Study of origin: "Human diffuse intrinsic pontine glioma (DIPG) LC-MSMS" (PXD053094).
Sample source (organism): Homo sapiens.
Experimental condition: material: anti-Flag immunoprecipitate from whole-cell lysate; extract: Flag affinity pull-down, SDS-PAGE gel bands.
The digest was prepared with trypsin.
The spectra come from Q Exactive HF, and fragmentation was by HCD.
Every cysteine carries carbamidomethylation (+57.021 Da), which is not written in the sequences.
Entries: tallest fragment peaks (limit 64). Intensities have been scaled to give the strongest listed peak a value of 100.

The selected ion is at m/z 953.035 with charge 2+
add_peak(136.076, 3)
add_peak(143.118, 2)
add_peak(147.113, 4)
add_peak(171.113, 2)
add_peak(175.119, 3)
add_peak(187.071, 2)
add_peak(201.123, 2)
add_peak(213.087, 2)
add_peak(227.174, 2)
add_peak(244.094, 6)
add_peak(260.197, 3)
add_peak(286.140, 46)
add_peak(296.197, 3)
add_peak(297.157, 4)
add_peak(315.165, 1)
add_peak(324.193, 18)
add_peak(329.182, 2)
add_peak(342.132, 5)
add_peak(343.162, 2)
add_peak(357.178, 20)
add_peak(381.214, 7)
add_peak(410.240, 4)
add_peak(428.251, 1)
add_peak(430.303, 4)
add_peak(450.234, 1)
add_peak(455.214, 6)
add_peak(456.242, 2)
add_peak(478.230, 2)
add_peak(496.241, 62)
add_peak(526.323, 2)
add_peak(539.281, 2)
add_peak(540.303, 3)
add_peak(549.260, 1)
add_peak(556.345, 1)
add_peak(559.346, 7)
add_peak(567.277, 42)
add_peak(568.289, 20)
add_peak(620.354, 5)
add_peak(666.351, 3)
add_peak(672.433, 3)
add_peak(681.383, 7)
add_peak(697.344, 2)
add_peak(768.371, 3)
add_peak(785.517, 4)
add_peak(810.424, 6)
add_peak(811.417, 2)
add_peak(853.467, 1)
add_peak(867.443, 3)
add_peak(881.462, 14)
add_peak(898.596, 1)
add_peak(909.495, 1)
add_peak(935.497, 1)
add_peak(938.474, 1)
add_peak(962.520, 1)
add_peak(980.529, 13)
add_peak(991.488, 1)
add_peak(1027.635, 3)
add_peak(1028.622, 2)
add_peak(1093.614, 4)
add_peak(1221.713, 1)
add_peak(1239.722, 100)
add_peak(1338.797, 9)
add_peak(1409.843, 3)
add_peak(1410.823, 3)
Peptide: (pyro)-EVLGDAVPDEILIEAVLK (confidence 75%); else other (confidence 25%)
Neutral mass: 1904.055 Da
Fragment ions: 143.118 -> int. LG-CO, 147.113 -> y_1, 171.113 -> int. LG, 187.071 -> int. DA, 213.087 -> int. PD, 227.174 -> int. IL, 244.094 -> int. GDA, 260.197 -> y_2, 286.140 -> int. LGD, 296.197 -> a_3, 324.193 -> b_3, 342.132 -> int. PDE, 343.162 -> int. GDAV, 357.178 -> int. LGDA, 381.214 -> b_4, 430.303 -> y_4, 455.214 -> int. PDEI, 478.230 -> b_5-H2O, 496.241 -> b_5, 539.281 -> a_6, 549.260 -> b_6-H2O, 559.346 -> y_5, 567.277 -> b_6, 620.354 -> y_11++, 666.351 -> b_7, 672.433 -> y_6, 681.383 -> int. PDEILI, 785.517 -> y_7, 898.596 -> y_8, 1027.635 -> y_9, 1221.713 -> y_11-H2O, 1239.722 -> y_11, 1338.797 -> y_12, 1409.843 -> y_13